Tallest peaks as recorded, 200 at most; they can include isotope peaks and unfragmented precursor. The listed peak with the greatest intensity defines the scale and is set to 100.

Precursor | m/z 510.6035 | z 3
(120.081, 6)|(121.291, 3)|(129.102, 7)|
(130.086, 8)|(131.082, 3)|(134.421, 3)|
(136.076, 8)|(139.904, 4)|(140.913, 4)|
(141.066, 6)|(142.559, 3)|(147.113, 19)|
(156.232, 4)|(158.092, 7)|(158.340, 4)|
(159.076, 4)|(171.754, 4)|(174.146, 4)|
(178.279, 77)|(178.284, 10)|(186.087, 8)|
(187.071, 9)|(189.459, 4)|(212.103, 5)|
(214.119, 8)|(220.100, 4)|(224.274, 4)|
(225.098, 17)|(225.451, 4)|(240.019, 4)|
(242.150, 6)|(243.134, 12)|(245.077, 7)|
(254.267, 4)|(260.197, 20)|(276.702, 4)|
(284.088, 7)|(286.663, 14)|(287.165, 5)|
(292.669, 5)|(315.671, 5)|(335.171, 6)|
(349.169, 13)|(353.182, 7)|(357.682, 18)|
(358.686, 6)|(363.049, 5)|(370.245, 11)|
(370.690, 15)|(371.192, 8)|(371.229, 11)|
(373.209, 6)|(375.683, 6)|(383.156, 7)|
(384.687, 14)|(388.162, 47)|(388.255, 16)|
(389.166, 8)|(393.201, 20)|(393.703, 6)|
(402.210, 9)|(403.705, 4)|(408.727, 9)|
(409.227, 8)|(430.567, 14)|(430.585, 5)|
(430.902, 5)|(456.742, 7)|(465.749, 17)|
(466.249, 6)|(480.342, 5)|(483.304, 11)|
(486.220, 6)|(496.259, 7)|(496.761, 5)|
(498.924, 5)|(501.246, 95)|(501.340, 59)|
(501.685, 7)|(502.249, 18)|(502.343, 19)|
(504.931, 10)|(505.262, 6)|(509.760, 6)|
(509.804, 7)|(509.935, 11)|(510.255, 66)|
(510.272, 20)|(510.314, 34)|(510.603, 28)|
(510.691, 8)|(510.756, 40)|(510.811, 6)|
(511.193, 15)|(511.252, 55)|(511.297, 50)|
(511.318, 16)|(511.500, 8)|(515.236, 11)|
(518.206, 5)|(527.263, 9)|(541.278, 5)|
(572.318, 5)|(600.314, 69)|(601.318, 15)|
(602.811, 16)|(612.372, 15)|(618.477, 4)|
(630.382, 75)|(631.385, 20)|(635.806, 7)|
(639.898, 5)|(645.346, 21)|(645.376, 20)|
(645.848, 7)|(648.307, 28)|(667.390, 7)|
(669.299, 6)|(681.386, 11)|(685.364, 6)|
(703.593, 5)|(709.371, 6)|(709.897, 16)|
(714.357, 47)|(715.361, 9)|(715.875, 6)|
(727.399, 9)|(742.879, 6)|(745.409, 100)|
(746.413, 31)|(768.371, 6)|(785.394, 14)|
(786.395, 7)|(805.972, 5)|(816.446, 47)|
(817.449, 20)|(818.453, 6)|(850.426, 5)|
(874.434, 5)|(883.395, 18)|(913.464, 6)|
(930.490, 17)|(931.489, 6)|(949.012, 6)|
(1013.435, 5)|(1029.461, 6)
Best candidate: SHYLVNADELQIK
Est. probability: 0.99
Could also be: nothing close
Modifications: none; Calculated mass: 1528.7886 Da; Error: +0.1 ppm; Cleavages seen: 11 of 12; Organism: Bacillus subtilis; Measured neutral mass: 1528.789 Da
Interpreted peaks:
129.102	y1-H2O
130.086	y1-NH3
136.076	Imm-Y
147.113	y1
158.092	NA-CO internal
159.076	AD-CO internal
186.087	NA internal
187.071	AD internal
214.119	VN internal
225.098	b2
242.150	LQ internal
243.134	EL internal
245.077	DE internal
260.197	y2
349.169	b6-NH3²⁺
353.182	ELQ-H2O internal
357.682	b6²⁺
370.245	y3-H2O
371.192	ELQ internal
371.229	y3-NH3
373.209	y6²⁺
384.687	b7-NH3²⁺
388.162	b3
388.255	y3
389.166	b3 isotope
393.201	b7²⁺
393.703	b7²⁺ isotope
408.727	y7²⁺
409.227	y7²⁺ isotope
456.742	y8-H2O²⁺
465.749	y8²⁺
466.249	y8²⁺ isotope
486.220	DELQ internal
501.246	b4
501.340	y4
502.249	b4 isotope
502.343	y4 isotope
504.931	parent-NH3³⁺
505.262	parent-NH3³⁺ isotope
510.603	parent³⁺
515.236	b9²⁺
572.318	a5
600.314	b5
601.318	b5 isotope
612.372	y5-H2O
630.382	y5
631.385	y5 isotope
635.806	b11²⁺
714.357	b6
715.361	b6 isotope
727.399	y6-H2O
745.409	y6
746.413	y6 isotope
768.371	b7-NH3
785.394	b7
786.395	b7 isotope
816.446	y7
817.449	y7 isotope
818.453	y7 2nd isotope
883.395	b8-NH3
913.464	y8-NH3
930.490	y8
931.489	y8 isotope
1029.461	b9

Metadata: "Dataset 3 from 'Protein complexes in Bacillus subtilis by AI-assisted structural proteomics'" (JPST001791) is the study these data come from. The sample under study is from Bacillus subtilis subsp. subtilis str. 168. Sample details: strain: 168; material: cells, soluble proteome; treatment: in-cell crosslinking with DSSO; extract: crosslinked peptides enriched by cation exchange and size exclusion chromatography. The digest was prepared with trypsin. For these measurements the instrument was Orbitrap Fusion Lumos.